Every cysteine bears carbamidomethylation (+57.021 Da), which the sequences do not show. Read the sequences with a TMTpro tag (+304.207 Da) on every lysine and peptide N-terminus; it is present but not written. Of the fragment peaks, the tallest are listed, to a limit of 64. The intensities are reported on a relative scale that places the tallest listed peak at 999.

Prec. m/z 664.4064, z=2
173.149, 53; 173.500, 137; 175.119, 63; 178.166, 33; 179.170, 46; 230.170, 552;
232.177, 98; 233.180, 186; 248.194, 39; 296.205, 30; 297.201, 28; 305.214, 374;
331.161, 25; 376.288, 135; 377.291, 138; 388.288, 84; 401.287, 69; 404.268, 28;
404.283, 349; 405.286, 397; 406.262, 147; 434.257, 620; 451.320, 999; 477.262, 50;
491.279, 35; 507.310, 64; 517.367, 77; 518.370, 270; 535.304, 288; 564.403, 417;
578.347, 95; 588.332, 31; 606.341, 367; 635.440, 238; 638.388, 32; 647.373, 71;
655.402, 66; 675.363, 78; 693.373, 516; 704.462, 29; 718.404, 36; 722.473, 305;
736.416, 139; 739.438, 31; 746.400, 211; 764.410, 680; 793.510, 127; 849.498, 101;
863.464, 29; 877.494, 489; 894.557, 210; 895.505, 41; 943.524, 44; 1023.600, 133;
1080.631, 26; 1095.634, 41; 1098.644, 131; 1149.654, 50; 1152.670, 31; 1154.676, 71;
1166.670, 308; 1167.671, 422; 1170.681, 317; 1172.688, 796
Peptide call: ETASAIK (99%)
PTMs: only the fixed ones
Formula: C46[13C]14H104N10[15N]4O18
Calculated mass: 1326.8004 Da
Share of listed intensity explained: 55%
Cleavages seen: 6 of 6
Protein: Hyccin PI4KA lipid kinase complex subunit 2 (Hycc2, A0ABK0LQQ4)
Protein positions: 475-481
Neutral mass: 1326.798 Da
Annotation:
tag ion: 305.214
TASA internal: 331.161
a1: 406.262
b1: 434.257
y1: 451.320
a2: 507.310
b2: 535.304
y2: 564.403
a3: 578.347
b3-H2O: 588.332
b3: 606.341
y3: 635.440
precursor-H2O²⁺: 655.402
b4-H2O: 675.363
b4: 693.373
y4-H2O: 704.462
y4: 722.473
a5: 736.416
b5-H2O: 746.400
b5: 764.410
y5: 793.510
a6: 849.498
b6: 877.494
y6: 894.557

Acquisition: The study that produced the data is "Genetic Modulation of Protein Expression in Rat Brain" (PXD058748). Sample source (organism): Rattus norvegicus. The digesting enzyme was trypsin. Instrument: Orbitrap Fusion; fragmentation: HCD.